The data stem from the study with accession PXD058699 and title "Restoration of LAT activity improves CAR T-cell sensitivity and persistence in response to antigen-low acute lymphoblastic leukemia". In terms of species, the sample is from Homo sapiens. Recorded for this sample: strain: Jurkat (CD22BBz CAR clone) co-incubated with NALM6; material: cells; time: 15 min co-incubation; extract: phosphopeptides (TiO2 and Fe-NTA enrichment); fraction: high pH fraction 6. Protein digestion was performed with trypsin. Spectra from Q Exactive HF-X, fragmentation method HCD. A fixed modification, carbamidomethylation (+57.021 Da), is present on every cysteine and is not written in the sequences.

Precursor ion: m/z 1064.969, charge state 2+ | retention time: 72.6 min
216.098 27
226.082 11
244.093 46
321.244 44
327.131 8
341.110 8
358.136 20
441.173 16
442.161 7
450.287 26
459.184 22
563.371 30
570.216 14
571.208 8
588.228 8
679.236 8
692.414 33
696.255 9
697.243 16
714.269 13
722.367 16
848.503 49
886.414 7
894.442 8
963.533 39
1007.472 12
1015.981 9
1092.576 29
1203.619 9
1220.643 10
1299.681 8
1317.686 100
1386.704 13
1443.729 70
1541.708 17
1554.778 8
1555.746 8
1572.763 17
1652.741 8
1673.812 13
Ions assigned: 321.244 is y3 +GLK[Label:2H(4)]; 450.287 is y4 +E; 563.371 is y5 +L; 692.414 is y6 +E; 848.503 is y8 +GV; 963.533 is y9 +D; 1092.576 is y10 +E; 1220.643 is y11 +Q; 1317.686 is y12 +P; 1541.708 is y14 +GS[Phospho]; 244.093 is b2 +NE; 358.136 is b3 +N; 459.184 is b4 +T; 588.228 is b5 +E; 1299.681 is y12-H2O; 1386.704 is y13-H3PO4; 1443.729 is y14-H3PO4; 722.367 is y14-H3PO4(2+); 1572.763 is y15-H3PO4; 1652.741 is y15-H2O; 1673.812 is y16-H3PO4; 894.442 is y17-H3PO4(2+); 226.082 is b2-H2O; 341.110 is b3-NH3; 441.173 is b4-H2O; 442.161 is b4-NH3; 570.216 is b5-H2O; 714.269 is b7-H3PO4; 216.098 is a2; 1015.981 is precursor-H3PO4(2+)
First choice: NENTEGS[Phospho]PQEDGVELEGLK[Label:2H(4)]
Confidence in the match: near certain, 99%
Chemical formula: C83H130[2H]4N23O40P; Theoretical neutral mass: 2127.9147 Da; Share of listed intensity explained: 89%; Bonds covered: 13 of 18; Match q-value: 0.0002; From protein: DNA topoisomerase 2-alpha (TOP2A, P11388); Protein positions: 1241-1259; Species: Homo sapiens; Precursor neutral mass: 2127.923 Da